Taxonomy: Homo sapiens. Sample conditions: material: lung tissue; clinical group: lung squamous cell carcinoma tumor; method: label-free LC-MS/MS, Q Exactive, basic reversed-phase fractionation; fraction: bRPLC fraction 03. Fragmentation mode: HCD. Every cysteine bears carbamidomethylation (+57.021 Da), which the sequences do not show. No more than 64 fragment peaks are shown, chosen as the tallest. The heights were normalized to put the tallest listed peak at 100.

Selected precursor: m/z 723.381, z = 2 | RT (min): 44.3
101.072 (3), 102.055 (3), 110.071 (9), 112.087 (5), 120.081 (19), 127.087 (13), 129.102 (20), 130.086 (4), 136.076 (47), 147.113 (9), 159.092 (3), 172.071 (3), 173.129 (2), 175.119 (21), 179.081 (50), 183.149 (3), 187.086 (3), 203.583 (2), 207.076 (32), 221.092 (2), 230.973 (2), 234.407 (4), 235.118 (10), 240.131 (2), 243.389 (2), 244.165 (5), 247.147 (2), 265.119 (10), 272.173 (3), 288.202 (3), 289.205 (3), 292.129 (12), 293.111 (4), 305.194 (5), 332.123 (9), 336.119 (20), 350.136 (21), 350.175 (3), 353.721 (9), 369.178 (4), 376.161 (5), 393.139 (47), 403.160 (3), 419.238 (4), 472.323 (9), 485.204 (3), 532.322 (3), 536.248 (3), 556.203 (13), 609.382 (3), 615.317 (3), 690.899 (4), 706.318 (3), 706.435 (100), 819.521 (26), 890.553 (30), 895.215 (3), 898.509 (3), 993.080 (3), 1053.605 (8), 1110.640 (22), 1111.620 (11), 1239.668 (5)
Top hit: [Carbamyl]-YEGYALPHAILR
Estimated confidence: very high, 99%
Alternatives: none in contention
Elemental formula: C67H100N18O18
Calculated monoisotopic mass: 1444.7463 Da
Explained intensity: 73%
Peaks accounted for: [(175.119, "y1"), (288.202, "y2"), (472.323, "y4"), (609.382, "y5"), (706.435, "y6"), (353.721, "y6²⁺"), (819.521, "y7"), (890.553, "y8"), (1110.640, "y10"), (207.076, "b1"), (336.119, "b2"), (393.139, "b3"), (556.203, "b4"), (179.081, "a1"), (221.092, "int. GY"), (235.118, "int. PH"), (292.129, "int. GYA"), (332.123, "int. EGY-H2O"), (350.136, "int. EGY"), (419.238, "int. ALPH"), (532.322, "int. PHAIL"), (102.055, "immonium E"), (110.071, "immonium H"), (112.087, "immonium R-NH3"), (136.076, "immonium Y")]